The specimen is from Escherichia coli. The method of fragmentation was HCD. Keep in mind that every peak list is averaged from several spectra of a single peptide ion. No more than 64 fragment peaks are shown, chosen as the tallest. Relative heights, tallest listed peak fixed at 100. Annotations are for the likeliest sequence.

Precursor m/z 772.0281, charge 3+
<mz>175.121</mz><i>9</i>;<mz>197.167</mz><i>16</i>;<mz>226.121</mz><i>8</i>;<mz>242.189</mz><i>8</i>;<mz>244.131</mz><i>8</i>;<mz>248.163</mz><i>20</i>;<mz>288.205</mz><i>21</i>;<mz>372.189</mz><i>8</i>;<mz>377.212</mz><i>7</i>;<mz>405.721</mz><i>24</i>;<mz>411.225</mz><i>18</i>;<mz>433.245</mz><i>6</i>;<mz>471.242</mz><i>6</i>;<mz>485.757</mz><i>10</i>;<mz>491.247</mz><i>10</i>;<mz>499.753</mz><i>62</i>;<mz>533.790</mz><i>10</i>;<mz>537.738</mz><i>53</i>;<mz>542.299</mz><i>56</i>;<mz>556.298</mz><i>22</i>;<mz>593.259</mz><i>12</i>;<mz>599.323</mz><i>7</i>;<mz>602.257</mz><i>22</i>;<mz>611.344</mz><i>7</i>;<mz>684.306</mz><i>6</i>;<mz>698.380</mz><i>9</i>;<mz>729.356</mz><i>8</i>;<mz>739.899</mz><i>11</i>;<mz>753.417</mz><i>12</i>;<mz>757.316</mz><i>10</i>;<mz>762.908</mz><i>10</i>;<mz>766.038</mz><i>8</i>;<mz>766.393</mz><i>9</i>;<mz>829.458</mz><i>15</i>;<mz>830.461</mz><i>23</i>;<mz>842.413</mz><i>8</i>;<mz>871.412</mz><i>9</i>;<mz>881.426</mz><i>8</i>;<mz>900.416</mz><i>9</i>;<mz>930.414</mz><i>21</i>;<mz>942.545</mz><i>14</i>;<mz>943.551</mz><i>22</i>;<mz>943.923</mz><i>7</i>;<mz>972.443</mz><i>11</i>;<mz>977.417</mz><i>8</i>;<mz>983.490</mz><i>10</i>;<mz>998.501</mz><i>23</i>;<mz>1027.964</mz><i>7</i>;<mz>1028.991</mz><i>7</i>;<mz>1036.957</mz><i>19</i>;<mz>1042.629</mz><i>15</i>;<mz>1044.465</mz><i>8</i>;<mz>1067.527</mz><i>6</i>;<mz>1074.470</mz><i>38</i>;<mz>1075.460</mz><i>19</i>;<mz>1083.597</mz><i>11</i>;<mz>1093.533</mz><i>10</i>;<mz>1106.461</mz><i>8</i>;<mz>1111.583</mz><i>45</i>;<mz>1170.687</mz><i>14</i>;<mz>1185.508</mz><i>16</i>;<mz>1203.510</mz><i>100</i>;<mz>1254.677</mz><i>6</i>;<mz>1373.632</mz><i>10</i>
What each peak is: 248.163 y2 +TK, 411.225 y3 +Y, 611.344 y5 +SI, 1106.461 y7 +SC(+305.07), 1203.510 y8 +P, 602.257 y8²⁺, 1373.632 y10 +GI, 1036.957 y17²⁺, 242.189 b2 +KI, 753.417 b7, 377.212 b7²⁺, 405.721 b8²⁺ +G, 471.242 b9²⁺ +M, 998.501 b10 +G, 499.753 b10²⁺, 1111.583 b11 +I, 556.298 b11²⁺, 1185.508 y8-H2O, 593.259 y8-H2O²⁺, 1027.964 y17-H2O²⁺, 542.299 b5-NH3, 599.323 b6-NH3, 491.247 b10-NH3²⁺, 1083.597 a11, 766.038 precursor-H2O³⁺
Best match: KISVMGHGMGIPSC(+305.07)SIYTK
Match confidence: near certain, 99%
Calculated mass: 2313.0626 Da
Explained intensity: 52%
From protein: Purine nucleoside phosphorylase DeoD-type (deoD, P0ABP8)
Location: 57-75
Organism: Escherichia coli